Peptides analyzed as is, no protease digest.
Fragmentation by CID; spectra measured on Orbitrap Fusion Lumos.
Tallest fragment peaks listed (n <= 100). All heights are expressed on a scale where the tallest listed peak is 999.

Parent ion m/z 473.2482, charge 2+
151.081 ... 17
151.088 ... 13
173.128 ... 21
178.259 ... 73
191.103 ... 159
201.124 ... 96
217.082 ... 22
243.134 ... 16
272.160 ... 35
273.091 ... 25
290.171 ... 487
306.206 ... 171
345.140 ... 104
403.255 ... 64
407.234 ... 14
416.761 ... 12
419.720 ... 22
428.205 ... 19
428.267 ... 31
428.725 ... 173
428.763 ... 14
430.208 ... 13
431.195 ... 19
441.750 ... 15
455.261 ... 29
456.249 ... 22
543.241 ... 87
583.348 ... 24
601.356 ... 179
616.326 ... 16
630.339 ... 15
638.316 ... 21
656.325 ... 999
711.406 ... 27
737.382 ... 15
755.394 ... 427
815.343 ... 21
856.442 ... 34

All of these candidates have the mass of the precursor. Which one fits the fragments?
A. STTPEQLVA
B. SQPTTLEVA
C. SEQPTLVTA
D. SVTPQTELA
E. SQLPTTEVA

Candidate C, SEQPTLVTA.

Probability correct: 0.99
Fragment assignments:
191.103  y_2
290.171  y_3
403.255  y_4
601.356  y_6
217.082  b_2
345.140  b_3
543.241  b_5
656.325  b_6
755.394  b_7
856.442  b_8
272.160  y_3-H2O
583.348  y_6-H2O
711.406  y_7-H2O
638.316  b_6-H2O
737.382  b_7-H2O
173.128  internal-VT-CO
201.124  internal-VT